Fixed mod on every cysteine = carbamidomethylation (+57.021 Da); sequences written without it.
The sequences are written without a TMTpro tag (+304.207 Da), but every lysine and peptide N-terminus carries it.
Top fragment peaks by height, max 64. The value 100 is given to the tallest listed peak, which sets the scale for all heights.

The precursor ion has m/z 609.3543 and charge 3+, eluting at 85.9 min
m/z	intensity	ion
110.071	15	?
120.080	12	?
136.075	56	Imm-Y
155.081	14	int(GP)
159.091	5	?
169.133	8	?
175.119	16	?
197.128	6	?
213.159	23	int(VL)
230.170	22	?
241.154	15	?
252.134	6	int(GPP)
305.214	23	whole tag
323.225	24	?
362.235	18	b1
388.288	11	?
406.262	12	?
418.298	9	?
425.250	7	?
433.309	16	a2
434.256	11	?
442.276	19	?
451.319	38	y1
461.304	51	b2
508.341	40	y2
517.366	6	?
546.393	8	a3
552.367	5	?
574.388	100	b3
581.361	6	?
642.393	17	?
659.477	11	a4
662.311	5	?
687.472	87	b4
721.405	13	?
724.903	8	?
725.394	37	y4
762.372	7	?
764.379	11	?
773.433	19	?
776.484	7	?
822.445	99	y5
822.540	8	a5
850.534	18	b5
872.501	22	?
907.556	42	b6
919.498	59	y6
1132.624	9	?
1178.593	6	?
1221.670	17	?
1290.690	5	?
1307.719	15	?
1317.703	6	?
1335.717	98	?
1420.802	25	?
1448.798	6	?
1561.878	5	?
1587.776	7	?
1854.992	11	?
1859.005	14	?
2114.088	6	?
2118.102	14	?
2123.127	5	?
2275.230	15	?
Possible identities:
* GVLLYGPPGCGK: 99%
Formula: C71[13C]14H138N16[15N]4O21S | Calculated monoisotopic mass: 1825.0417 Da | Intensity explained: 56%

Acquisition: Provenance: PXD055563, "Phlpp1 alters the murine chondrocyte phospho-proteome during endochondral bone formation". The sample material stems from Mus musculus. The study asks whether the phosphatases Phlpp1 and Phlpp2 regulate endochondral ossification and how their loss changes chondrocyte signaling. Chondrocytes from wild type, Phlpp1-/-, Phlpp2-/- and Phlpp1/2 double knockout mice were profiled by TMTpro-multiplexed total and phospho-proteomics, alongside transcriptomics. The protease used was trypsin. The spectra were recorded on Orbitrap Fusion Lumos.